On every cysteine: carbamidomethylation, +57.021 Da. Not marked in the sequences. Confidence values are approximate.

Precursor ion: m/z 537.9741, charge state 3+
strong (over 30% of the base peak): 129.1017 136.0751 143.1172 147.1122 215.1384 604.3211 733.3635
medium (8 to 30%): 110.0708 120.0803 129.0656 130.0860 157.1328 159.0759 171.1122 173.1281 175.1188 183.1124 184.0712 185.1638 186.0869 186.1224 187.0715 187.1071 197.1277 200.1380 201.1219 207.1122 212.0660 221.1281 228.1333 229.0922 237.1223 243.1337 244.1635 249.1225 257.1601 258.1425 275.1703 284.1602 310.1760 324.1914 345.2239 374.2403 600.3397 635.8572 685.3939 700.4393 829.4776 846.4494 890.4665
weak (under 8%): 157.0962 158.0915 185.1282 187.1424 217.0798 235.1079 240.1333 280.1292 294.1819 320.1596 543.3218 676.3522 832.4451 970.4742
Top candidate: EIVANAGKEGAVVVQK (0.99)
Mods: none
Elemental formula: C70H122N20O23
Calculated monoisotopic mass: 1610.8992 Da
Precursor error: +0.8 ppm
Explained intensity: 33%
Bond coverage: 9 of 15
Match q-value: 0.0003
Residues the ladder does not order: E1-I2, A6-K8, G10-V13
Annotation: y1-H2O = 129.1017; y1-NH3 = 130.0860; y1 = 147.1122; a2 = 215.1384; internal GAV = 228.1333; b2 = 243.1337; y2-H2O = 257.1601; y2-NH3 = 258.1425; y2 = 275.1703; b3-H2O = 324.1914; y3 = 374.2403; y11^2+ = 543.3218; y12^2+ = 600.3397; y13^2+ = 635.8572; y14^2+ = 685.3939; y7 = 700.4393; y8 = 829.4776

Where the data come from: The sample: organism: human gut metagenome; material: feces (ex vivo cultured gut microbiota). Protease for the digest: trypsin. Instrument: Orbitrap Exploris 480; fragmentation: HCD.